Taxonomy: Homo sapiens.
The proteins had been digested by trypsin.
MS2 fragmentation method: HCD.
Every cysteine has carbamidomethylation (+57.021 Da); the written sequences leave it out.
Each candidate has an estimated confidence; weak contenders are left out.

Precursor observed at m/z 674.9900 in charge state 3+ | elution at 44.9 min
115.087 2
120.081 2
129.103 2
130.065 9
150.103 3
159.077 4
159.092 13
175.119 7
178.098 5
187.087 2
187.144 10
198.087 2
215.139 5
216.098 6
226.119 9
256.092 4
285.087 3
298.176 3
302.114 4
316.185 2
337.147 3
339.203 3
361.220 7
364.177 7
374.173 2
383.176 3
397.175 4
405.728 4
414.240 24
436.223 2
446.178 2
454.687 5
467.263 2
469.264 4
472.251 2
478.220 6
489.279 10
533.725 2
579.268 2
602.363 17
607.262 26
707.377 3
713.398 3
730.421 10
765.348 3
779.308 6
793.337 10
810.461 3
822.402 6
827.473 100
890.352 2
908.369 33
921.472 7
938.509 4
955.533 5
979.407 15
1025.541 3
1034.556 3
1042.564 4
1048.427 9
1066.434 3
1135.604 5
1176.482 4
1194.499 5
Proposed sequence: [+42.0106]-HWNEWDASQPQLQSVR (0.99)
Molecular formula: C89H127N27O28
Calculated mass: 2021.9344 Da
Precursor mass error: +6.8 ppm
Bonds covered: 8 of 15
From protein: Beta-crystallin B3 (CRYBB3, P26998)
Position in protein: 180-195
Ions assigned:
115.087 2 none
120.081 2 none
129.103 2 none
130.065 9 none
150.103 3 none
159.077 4 int. AS
159.092 13 imm. W
175.119 7 y1
178.098 5 none
187.087 2 none
187.144 10 none
198.087 2 int. SQ-H2O
215.139 5 none
216.098 6 int. SQ
226.119 9 int. QP
256.092 4 none
285.087 3 none
298.176 3 none
302.114 4 int. WD
316.185 2 none
337.147 3 none
339.203 3 int. PQL
361.220 7 y3
364.177 7 none
374.173 2 none
383.176 3 none
397.175 4 none
405.728 4 y7-NH3(2+)
414.240 24 y7(2+)
436.223 2 none
446.178 2 none
454.687 5 none
467.263 2 int. QPQL
469.264 4 y8-H2O(2+)
472.251 2 y4-NH3
478.220 6 none
489.279 10 y4
533.725 2 none
579.268 2 none
602.363 17 y5
607.262 26 none
707.377 3 none
713.398 3 y6-NH3
730.421 10 y6
765.348 3 none
779.308 6 none
793.337 10 none
810.461 3 none
822.402 6 none
827.473 100 y7
890.352 2 none
908.369 33 none
921.472 7 none
938.509 4 y8-NH3
955.533 5 y8
979.407 15 none
1025.541 3 y9-NH3
1034.556 3 none
1042.564 4 y9
1048.427 9 none
1066.434 3 none
1135.604 5 none
1176.482 4 none
1194.499 5 none